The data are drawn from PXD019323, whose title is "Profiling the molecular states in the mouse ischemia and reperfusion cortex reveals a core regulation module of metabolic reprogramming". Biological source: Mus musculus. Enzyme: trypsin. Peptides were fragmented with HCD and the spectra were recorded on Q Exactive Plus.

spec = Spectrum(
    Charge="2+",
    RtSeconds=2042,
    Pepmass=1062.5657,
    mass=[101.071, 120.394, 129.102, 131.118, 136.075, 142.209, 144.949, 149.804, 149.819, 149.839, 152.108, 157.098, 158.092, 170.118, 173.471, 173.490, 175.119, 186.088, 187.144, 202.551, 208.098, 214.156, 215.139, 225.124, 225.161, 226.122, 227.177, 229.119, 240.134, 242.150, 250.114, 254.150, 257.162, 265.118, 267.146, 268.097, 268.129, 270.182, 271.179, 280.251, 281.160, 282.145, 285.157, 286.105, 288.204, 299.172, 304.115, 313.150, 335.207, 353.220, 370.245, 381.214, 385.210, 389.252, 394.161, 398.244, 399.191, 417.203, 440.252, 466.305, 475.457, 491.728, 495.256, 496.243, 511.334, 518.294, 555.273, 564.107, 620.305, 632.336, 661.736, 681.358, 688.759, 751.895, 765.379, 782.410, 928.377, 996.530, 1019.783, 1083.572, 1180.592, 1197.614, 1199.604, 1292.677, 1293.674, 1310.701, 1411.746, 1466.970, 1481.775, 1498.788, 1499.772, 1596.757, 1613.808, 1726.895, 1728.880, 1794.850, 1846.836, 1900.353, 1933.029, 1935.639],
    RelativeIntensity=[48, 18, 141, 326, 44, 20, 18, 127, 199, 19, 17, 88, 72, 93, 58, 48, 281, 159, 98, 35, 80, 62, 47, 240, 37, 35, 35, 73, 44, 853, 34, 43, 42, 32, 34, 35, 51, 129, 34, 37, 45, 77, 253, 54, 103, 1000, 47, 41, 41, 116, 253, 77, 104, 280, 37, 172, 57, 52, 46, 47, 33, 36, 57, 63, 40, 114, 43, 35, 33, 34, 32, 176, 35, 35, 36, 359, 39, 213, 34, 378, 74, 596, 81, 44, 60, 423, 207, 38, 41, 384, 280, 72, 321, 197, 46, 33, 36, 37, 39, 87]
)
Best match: LQGVLDSTLNSK[hydroxyisobutyryl]TYETIR
Probability: 0.90
Modifications: hydroxyisobutyrylation on K12; Precursor error: +2.7 ppm; Intensity explained: 72%; Bond coverage: 16 of 17; Organism: Mus musculus; Observed mass: 2123.117 Da
Ions assigned:
101.07: imm(Q)
129.10: int(GV-CO)
136.08: imm(Y)
157.10: int(GV)
158.09: y1-NH3
175.12: y1
186.09: int(QG)
187.14: int(TL-CO)
214.16: a2
215.14: int(TL)
225.12: b2-NH3
229.12: int(LD)
242.15: b2
265.12: int(TY)
270.18: int(GVL)
271.18: a3
281.16: b3-H2O
282.15: b3-NH3
285.16: int(QGV)
286.11: int(DST-H2O)
288.20: y2
299.17: b3
304.12: int(DST)
370.25: a4
381.21: b4-NH3
385.21: int(GVLD)
389.25: y3
394.16: int(TYE)
398.24: b4
518.29: y4
681.36: y5
765.38: y6-NH3
782.41: y6
996.53: y7
1083.57: y8
1180.59: y9-NH3
1197.61: y9
1292.68: y10-H2O
1293.67: y10-NH3
1310.70: y10
1411.75: y11
1498.79: y12
1613.81: y13
1726.90: y14